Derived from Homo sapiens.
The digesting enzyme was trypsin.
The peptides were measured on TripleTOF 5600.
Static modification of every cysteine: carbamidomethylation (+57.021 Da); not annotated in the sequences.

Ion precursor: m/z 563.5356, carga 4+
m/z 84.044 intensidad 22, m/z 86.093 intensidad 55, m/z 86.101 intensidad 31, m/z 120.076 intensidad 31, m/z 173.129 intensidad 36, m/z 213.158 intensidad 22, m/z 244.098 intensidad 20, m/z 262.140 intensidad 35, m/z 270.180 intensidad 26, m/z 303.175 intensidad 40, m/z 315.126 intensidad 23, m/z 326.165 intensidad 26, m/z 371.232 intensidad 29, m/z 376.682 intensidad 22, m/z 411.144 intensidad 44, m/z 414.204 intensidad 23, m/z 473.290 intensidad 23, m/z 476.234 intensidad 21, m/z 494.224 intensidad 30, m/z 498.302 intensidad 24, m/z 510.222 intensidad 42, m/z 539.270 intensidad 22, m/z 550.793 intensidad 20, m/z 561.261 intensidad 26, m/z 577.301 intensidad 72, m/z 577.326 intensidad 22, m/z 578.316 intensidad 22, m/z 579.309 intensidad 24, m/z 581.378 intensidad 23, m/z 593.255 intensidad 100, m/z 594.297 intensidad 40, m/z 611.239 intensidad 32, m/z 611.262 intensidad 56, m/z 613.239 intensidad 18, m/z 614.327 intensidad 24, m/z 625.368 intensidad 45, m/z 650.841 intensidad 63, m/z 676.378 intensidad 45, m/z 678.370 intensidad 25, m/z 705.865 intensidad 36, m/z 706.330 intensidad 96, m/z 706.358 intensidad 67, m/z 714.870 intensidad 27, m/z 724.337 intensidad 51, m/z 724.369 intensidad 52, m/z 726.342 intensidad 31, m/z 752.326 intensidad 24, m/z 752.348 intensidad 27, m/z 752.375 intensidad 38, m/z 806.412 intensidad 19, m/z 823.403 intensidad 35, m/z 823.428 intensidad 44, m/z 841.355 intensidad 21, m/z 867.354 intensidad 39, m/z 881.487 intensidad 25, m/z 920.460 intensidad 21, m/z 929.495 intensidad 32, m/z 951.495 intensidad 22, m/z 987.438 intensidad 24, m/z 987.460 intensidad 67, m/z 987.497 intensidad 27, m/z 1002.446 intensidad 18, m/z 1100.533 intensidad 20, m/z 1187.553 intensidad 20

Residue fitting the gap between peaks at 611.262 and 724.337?
It works out to 113.075, which fits leucine or isoleucine (L/I) (residue mass 113.084).

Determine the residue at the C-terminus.
K = lysine.

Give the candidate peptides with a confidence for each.
(+42.01)-AHCVTLVQLSISCDHLIDK - very strong, 99%

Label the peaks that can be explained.
m/z 593.26: b5-H2O+
m/z 706.33: b6-H2O+
m/z 706.36: y12-NH3++
m/z 987.46: y8+
m/z 650.84: y11++
m/z 611.26: b5+
m/z 724.34: b6+
m/z 625.37: y5+
m/z 411.14: b3+
m/z 510.22: b4+
m/z 594.30: y10++
m/z 705.87: y12-H2O++
m/z 823.40: b7+
m/z 262.14: y2+
m/z 494.22: y8++
m/z 714.87: y12++
m/z 614.33: y16+++
m/z 213.16: int(LV)
m/z 84.04: Imm-Q-NH3
m/z 476.23: b8++
m/z 1187.55: y10+
m/z 1100.53: y9+

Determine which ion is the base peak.
For m/z 593.255, the assignment is b5-H2O+: the first 5 residues (AHCVT), charge 1+ after loss of water.

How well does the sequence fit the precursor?
-0.2 ppm, based on a calculated m/z of 563.5357.